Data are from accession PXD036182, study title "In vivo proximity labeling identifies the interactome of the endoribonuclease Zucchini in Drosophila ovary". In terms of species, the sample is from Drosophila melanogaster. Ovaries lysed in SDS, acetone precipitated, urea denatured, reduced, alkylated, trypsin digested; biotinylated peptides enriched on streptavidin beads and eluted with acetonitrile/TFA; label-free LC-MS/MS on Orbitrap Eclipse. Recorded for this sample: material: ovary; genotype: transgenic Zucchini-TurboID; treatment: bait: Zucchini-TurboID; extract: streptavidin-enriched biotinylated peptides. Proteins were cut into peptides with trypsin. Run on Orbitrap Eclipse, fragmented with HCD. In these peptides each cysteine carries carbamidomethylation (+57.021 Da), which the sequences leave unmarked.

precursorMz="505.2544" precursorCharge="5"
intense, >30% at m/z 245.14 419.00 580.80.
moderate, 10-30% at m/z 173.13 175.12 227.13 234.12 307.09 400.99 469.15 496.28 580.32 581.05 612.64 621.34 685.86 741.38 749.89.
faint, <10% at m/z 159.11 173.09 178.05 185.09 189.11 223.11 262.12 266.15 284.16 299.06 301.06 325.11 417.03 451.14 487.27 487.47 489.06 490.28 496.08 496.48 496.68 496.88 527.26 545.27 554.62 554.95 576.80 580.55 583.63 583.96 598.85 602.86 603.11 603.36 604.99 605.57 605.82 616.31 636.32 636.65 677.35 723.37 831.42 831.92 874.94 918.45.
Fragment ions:
ion	m/z
y1	175.12
a2	234.12
b2	262.12
PSV-H2O internal	266.15
PSV internal	284.16
b5-H2O	527.26
b5	545.27
y13+++	554.62
y13+++ isotope	554.95
y5	580.32
y14+++	583.63
y14+++ isotope	583.96
y15+++	612.64
b6	616.31
y10++	621.34
y16+++	636.32
y16+++ isotope	636.65
y11-NH3++	677.35
y11++	685.86
y12-NH3++	741.38
y12++	749.89
y13++	831.42
y13++ isotope	831.92
y14++	874.94
y15++	918.45
Suggested sequence: NFPSVAASSYQEYKQNKGYGKR (confident, 99%)
Precursor error: +0.3 ppm | Matched intensity: 31% | Bonds covered: 11 of 21 | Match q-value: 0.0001 | Neutral mass: 2521.236 Da | Order not shown by the fragments: N1-F2, P3-V5, Y13-K17, G18-K21